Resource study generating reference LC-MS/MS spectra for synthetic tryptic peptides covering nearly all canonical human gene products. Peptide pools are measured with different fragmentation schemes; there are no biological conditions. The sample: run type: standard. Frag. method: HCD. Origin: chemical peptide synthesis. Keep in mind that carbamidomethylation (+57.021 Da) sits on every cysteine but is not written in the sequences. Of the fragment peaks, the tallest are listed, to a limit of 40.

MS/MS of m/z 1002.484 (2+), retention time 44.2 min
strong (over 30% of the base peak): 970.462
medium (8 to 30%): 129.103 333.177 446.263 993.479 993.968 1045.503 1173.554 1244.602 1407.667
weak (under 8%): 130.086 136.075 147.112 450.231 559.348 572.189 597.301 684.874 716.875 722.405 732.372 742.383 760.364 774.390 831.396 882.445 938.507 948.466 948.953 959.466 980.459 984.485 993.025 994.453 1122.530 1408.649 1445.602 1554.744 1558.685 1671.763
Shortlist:
#1 KSSFFYAQYCYLIGEK (prob. 99%)
Mods: only the fixed ones; Molecular formula: C95H134N20O26S; Intensity explained: 51%; Neutral mass: 2002.953 Da; Order not fixed by the main ion series: K1-F4, G14-E15
Annotated peaks: 129.103 [y1-H2O]; 130.086 [y1-NH3]; 136.075 [immonium Y]; 147.112 [y1]; 333.177 [y3]; 446.263 [y4]; 450.231 [b4]; 559.348 [y5]; 597.301 [b5]; 722.405 [y6]; 732.372 [a6]; 760.364 [b6]; 831.396 [b7]; 882.445 [y7]; 959.466 [b8]; 993.479 [parent-H2O^2]; 993.968 [parent-NH3^2]; 1045.503 [y8]; 1122.530 [b9]; 1173.554 [y9]; 1244.602 [y10]; 1407.667 [y11]; 1445.602 [b11]; 1554.744 [y12]; 1558.685 [b12]; 1671.763 [b13]